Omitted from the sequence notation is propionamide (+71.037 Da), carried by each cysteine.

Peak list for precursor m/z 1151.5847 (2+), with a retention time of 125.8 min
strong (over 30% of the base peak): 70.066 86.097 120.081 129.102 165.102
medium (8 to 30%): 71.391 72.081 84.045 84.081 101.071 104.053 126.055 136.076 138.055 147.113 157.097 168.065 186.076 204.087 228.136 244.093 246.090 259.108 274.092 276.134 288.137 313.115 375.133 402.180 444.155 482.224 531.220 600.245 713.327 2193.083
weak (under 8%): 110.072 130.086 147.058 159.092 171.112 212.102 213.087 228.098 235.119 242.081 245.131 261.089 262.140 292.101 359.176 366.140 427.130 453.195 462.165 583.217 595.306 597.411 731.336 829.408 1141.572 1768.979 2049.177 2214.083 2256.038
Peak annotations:
147.113: y1
262.140: y2
482.224: y4
595.306: y5
829.408: y7
157.097: b1
288.137: b2
402.180: b3
531.220: b4
731.336: b6
130.086: y1-NH3
600.245: b5-H2O
713.327: b6-H2O
129.102: a1
171.112: internal IG
212.102: internal NP
228.136: internal LN
235.119: internal PH
244.093: internal NE
245.131: internal LM
246.090: internal MN
375.133: internal MNE
462.165: internal MNES
70.066: immonium P
72.081: immonium V
84.045: immonium E-H2O
84.081: immonium K-NH3
86.097: immonium L/I
104.053: immonium M
110.072: immonium H
136.076: immonium Y
Candidates, best first:
- [+43.0058]-LMNESLMLVTALNPHIGYDK	90%
PTMs: carbamylation on the N-terminus; Matched intensity: 54%; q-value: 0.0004; Taxon: Homo sapiens; Observed mass: 2301.155 Da

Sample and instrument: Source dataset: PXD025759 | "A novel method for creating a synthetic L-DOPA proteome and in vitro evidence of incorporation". Sample from Homo sapiens. Sample details: strain: SH-SY5Y; material: cell lysate tryptic digest (pooled, untreated cells); treatment: none (unconverted control digest); dose: none. Protease for the digest: trypsin. Analysis was carried out on Q Exactive.